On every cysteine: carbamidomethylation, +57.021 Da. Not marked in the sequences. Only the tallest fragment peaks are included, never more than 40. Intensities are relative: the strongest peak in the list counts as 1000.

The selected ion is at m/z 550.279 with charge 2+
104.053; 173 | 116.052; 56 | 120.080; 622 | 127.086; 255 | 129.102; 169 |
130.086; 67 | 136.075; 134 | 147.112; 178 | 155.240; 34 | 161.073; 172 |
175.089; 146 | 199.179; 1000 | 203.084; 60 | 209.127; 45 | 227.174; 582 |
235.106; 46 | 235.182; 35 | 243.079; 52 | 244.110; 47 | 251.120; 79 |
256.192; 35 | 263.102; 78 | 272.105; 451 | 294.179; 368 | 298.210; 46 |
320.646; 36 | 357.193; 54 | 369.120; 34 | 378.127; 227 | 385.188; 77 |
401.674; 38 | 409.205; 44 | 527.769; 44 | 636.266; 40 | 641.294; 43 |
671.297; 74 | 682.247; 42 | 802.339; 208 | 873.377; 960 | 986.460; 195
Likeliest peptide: ILAMFDDFK
Est. probability: 99%
Modified residues: none; Share of listed intensity explained: 75%; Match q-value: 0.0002
Explained peaks: 147.112 (y1), 294.179 (y2), 409.205 (y3), 671.297 (y5), 802.339 (y6), 401.674 (y6 2+), 873.377 (y7), 986.460 (y8), 227.174 (b2), 298.210 (b3), 129.102 (y1-H2O), 130.086 (y1-NH3), 199.179 (a2), 175.089 (internal-AM-CO), 203.084 (internal-AM), 235.106 (internal-FD-CO), 263.102 (internal-FD), 378.127 (internal-FDD), 104.053 (imm. M), 120.080 (imm. F)

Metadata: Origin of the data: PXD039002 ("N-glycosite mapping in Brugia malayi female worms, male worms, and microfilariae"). Taxon: Brugia malayi. Conditions of this sample: material: whole worms; time: adult female; treatment: PNGase F deglycosylation in 18O water; extract: total tryptic peptides (no enrichment). Enzyme: trypsin. MS instrument: Q Exactive | fragmentation: HCD.